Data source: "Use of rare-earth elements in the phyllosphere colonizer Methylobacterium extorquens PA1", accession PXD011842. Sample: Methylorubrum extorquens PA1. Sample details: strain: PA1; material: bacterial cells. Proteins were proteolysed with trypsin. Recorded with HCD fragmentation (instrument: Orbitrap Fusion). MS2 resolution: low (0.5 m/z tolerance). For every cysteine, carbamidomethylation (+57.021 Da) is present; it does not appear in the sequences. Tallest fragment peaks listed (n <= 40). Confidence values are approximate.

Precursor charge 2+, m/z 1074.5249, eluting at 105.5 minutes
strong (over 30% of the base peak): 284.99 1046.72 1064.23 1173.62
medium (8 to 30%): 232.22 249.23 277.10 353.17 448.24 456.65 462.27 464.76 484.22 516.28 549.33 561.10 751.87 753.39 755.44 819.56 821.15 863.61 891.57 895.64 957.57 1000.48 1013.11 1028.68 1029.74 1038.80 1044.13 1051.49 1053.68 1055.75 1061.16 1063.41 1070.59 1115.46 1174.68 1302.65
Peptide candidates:
- GNLYLDGLEPWAELDMVGR	fairly confident, 90%
Precursor neutral mass: 2147.035 Da | Order not fixed by the main ion series: G1-Y4, L5-L8, P10-A12, E13-D15, M16-V17, G18-R19
Matched peaks: y2 at 232.22, b4 at 448.24, y4 at 462.27, y7 at 819.56, b9-H2O at 957.57, y10 at 1173.62, y10 iso1 at 1174.68, y11 at 1302.65